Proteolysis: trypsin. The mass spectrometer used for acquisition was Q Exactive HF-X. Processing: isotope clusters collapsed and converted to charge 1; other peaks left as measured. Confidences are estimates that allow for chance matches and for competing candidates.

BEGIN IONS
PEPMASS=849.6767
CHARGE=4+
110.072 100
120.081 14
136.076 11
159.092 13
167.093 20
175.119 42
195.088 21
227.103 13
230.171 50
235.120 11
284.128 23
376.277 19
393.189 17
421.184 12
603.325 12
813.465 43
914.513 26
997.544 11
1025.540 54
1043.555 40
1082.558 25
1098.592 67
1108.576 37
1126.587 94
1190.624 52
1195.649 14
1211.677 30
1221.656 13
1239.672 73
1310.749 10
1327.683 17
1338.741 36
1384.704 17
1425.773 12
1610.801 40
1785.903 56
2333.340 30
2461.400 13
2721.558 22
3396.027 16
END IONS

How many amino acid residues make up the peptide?
28 residues in total.

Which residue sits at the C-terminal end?
R, arginine.

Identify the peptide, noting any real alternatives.
[+229.1629]-RFSFSGNTLVSSSADPEGHFETPIWIER, secure

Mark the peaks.
110.072 is immonium H | 120.081 is immonium F | 159.092 is immonium W | 167.093 is internal-GH-28 | 175.119 is y1 | 195.088 is internal-GH | 227.103 is internal-PE | 230.171 is intact tag | 421.184 is internal-PEGH | 603.325 is y4 | 813.465 is y6 | 914.513 is y7 | 997.544 is a7 | 1025.540 is b7 | 1043.555 is y8 | 1098.592 is a8 | 1108.576 is b8-18 | 1126.587 is b8 | 1190.624 is y9 | 1211.677 is a9 | 1221.656 is b9-18 | 1239.672 is b9 | 1310.749 is a10 | 1327.683 is y10 | 1338.741 is b10 | 1384.704 is y11 | 1425.773 is b11 | 1610.801 is y13 | 1785.903 is b15

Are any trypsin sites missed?
The peptide has 1, after R1.

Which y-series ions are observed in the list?
y1, y4, y6, y7, y8, y9, y10, y11 and y13.

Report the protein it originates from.
Neutral alpha-glucosidase AB (GANAB, Q14697), residues 864 to 891.

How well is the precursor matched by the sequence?
The calculated m/z is 849.6769, so the error is -0.2 ppm.